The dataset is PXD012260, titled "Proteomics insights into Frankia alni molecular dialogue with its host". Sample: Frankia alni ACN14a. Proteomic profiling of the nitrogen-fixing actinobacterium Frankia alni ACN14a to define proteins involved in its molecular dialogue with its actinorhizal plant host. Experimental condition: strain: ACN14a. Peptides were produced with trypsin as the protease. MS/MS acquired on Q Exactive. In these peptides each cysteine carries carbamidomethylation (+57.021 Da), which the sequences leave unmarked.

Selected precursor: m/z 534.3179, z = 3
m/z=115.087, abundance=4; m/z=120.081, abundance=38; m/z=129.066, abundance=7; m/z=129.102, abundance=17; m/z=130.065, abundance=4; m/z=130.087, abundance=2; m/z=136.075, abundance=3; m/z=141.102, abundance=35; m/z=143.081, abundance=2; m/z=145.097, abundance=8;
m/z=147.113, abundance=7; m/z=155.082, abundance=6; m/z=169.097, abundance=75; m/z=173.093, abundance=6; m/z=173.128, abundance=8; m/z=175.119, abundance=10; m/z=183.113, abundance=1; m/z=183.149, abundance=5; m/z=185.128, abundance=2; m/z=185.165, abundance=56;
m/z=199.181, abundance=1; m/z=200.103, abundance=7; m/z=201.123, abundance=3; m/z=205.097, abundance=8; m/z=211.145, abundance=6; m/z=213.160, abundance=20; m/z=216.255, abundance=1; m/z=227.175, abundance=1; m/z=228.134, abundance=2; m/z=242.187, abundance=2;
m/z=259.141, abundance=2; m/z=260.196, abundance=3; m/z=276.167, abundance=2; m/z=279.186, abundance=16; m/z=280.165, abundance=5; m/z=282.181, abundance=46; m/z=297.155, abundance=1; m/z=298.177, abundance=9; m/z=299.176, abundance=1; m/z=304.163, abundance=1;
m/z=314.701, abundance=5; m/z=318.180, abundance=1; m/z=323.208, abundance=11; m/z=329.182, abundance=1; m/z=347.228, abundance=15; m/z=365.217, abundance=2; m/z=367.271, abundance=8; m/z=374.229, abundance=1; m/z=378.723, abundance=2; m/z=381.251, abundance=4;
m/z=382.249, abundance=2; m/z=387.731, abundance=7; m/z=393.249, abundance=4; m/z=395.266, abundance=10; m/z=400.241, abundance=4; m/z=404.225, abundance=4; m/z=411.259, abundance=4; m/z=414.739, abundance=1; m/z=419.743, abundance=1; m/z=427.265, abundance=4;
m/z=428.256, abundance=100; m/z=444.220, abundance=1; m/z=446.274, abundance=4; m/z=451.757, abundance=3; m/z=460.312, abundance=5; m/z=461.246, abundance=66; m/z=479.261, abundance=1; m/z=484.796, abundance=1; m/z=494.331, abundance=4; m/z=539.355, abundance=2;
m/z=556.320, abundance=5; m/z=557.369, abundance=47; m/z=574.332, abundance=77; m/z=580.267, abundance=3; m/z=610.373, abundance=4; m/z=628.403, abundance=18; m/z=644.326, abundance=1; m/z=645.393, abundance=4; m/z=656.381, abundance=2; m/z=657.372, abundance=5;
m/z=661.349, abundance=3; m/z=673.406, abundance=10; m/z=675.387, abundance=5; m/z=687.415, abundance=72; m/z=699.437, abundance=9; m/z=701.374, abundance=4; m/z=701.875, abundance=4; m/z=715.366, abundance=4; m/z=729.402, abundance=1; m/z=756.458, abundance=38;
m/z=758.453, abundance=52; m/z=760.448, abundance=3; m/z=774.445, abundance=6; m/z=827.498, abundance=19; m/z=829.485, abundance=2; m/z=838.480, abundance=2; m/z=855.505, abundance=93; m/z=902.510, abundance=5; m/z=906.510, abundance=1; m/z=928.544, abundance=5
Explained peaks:
- y1, 147.113
- y2, 260.196
- y3, 347.228
- y4, 460.312
- y5, 557.369
- y5++, 279.186
- y6, 628.403
- y6++, 314.701
- y7, 699.437
- y8, 756.458
- y9, 827.498
- y10, 928.544
- b2, 205.097
- b3, 318.180
- b4, 446.274
- b5, 574.332
- b6, 673.406
- b7, 774.445
- b7++, 387.731
- b9, 902.510
- b9++, 451.757
- y1-H2O, 129.102
- y1-NH3, 130.087
- y2-H2O, 242.187
- y5-H2O, 539.355
- b5-H2O, 556.320
- b6-NH3, 656.381
- b7-H2O++, 378.723
- b8-NH3++, 414.739
- int(AGA), 200.103
- int(PLS-H2O), 280.165
- int(APL), 282.181
- int(GAAP), 297.155
- int(PLS), 298.177
- int(QVT), 329.182
- int(PLSL), 411.259
- int(GLKQ), 427.265
- imm(F), 120.081
Shortlist: {"FGLKQVTAGAAPLSLK": "secure"}
Formula: C74H125N19O20
Calculated monoisotopic mass: 1599.9348 Da
Precursor mass error: -1.8 ppm
Share of listed intensity explained: 38%
Bonds covered: 14 of 15
Organism: Frankia alni
Neutral mass: 1599.932 Da
Residues whose order the peaks leave open: F1-G2
Probable second peptide in the scan: VLPALLGQTR, charge 2, m/z 534.33; its peaks: y1 175.119, b2 213.160, y2 276.167, b4 381.251, y3 404.225, y4 461.246, b5 494.331, y6 687.415, y7 758.453, y8 855.505